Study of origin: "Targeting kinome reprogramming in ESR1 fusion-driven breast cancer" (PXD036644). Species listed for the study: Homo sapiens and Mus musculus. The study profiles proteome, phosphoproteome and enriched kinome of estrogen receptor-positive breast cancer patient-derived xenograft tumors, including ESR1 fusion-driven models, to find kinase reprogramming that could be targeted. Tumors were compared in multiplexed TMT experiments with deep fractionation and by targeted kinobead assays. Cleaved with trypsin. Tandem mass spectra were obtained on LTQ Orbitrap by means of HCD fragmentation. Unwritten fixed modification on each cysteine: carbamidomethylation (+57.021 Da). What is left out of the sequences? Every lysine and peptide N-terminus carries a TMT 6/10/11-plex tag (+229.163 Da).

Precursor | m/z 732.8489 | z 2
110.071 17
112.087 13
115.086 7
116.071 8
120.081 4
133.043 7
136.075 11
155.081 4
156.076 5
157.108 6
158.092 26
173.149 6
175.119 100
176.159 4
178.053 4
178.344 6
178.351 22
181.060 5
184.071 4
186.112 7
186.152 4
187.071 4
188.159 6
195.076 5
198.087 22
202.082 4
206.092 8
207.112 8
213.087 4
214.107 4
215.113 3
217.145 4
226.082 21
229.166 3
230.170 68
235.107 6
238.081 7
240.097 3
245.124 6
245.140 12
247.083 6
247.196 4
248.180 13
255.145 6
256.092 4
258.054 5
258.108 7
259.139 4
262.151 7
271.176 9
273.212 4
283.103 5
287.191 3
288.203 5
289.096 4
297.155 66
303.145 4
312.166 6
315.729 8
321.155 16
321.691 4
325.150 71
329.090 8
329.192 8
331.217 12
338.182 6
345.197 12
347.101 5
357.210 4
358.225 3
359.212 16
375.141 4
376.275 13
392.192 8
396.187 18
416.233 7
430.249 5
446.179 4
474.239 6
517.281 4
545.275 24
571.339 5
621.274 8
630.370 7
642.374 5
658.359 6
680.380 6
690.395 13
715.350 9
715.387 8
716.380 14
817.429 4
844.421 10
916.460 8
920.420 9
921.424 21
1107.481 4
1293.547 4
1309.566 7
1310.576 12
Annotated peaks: imm(R-NH3) 112.087, imm(C(cam)) 133.043, y1-H2O 157.108, y1-NH3 158.092, y1 175.119, cleaved tag 230.170, internal-GEA-H2O 240.097, y2-NH3 245.124, internal-GEA 258.108, y2 262.151, a1 331.217, b1 359.212, b2 430.249, a3 517.281, b3 545.275, y5 621.274, b4 658.359, b5 715.387, b6 844.421, y8 920.420
Likeliest peptide: EADLGEACQSR
Match confidence: 99%
Modifications: only the fixed ones
Chemical formula: C55[13C]4H98N17[15N]O23S
Matched intensity: 33%
Source protein: Kinesin-like protein KIF24 (KIF24, Q5T7B8)